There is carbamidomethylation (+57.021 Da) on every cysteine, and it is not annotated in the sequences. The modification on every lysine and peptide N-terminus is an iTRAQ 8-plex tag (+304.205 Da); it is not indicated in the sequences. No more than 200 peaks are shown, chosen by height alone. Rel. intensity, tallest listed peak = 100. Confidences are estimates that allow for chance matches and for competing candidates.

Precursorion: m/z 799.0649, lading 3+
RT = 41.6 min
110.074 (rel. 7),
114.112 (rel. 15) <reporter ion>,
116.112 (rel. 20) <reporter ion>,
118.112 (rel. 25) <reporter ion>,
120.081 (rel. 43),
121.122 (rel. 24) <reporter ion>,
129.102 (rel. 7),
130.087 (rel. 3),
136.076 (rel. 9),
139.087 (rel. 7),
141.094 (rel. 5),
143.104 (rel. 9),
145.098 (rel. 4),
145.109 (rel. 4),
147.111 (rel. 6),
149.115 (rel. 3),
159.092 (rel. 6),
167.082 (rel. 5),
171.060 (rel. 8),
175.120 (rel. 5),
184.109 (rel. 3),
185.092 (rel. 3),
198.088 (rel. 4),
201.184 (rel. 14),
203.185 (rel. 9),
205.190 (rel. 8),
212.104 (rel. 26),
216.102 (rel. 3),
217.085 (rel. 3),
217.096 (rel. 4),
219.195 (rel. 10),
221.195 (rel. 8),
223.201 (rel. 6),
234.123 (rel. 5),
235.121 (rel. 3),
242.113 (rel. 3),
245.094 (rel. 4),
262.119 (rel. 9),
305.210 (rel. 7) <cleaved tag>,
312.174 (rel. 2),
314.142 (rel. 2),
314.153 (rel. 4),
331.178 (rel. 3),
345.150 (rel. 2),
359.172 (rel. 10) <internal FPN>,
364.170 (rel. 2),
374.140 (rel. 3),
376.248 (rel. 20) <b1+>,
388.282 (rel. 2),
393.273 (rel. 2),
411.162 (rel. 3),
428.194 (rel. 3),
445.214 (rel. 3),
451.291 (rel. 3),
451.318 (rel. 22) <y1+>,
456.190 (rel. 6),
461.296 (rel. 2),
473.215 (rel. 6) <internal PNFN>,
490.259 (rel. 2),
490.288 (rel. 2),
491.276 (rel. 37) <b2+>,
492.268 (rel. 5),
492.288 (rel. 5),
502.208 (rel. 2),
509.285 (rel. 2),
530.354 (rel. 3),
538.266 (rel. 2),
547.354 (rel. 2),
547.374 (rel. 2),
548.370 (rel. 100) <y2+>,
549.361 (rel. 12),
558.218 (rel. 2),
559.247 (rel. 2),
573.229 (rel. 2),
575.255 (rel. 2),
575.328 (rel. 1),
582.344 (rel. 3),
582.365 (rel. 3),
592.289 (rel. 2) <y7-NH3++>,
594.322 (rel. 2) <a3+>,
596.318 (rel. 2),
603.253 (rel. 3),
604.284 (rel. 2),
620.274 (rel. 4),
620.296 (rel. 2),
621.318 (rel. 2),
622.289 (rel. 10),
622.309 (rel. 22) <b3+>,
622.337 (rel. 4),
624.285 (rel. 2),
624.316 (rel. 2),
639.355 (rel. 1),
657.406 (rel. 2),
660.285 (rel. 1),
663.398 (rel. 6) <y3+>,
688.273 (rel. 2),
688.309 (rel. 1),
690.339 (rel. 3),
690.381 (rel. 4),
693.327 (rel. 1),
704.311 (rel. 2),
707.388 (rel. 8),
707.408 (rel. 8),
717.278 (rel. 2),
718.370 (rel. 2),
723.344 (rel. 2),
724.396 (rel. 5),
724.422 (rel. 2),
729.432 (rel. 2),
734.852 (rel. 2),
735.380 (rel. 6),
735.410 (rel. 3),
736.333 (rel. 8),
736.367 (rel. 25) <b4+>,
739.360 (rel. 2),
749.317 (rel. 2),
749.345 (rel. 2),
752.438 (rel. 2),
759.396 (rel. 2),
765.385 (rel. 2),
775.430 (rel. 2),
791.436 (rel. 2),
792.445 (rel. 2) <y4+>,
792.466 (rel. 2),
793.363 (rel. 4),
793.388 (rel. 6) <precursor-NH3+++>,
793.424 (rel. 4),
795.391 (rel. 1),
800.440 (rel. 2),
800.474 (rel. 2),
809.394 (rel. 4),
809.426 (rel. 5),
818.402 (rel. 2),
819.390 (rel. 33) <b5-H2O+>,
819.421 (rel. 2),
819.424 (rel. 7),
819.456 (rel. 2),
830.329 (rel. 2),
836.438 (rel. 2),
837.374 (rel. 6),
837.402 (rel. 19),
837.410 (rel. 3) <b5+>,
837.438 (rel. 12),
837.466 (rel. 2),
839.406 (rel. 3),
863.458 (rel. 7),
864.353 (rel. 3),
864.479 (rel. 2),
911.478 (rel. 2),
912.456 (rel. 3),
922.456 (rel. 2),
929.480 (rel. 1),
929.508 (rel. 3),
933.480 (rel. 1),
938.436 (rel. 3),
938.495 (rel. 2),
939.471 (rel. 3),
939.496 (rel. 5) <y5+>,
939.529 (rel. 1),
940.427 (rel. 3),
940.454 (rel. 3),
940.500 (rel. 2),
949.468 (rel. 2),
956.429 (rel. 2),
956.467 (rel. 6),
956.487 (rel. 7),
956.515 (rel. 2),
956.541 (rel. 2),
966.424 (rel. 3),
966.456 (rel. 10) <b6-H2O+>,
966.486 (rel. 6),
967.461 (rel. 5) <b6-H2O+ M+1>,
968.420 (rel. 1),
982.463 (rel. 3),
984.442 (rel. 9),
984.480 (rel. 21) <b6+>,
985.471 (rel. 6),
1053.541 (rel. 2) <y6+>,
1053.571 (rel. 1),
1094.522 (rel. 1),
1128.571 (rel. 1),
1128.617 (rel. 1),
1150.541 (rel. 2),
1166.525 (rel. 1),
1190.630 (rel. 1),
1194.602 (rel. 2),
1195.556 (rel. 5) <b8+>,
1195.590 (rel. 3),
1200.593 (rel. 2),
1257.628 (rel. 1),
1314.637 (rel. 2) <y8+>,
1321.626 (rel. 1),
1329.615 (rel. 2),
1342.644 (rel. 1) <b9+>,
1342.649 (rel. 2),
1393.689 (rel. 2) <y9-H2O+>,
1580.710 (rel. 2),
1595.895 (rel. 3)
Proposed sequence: ADMNTFPNFNFEDPK
Reliability: 99%
Modified residues: only the fixed ones
Calculated monoisotopic mass: 2394.1776 Da
Cleavages seen: 14 of 14
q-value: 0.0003
From protein: ATP synthase peripheral stalk subunit F6, mitochondrial (ATP5PF, A0ABI7YEX0)
Location: 98-112
Protein's organism: Felis catus
Precursor neutral mass: 2394.173 Da
Residues the ladder does not order: none

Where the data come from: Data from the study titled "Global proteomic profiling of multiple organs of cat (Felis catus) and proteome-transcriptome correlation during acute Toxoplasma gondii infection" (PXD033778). The sample under study is from Felis catus. Sample details: time: 7 days post-infection. Proteolytic enzyme: trypsin. The mass spectrometer was TripleTOF 5600.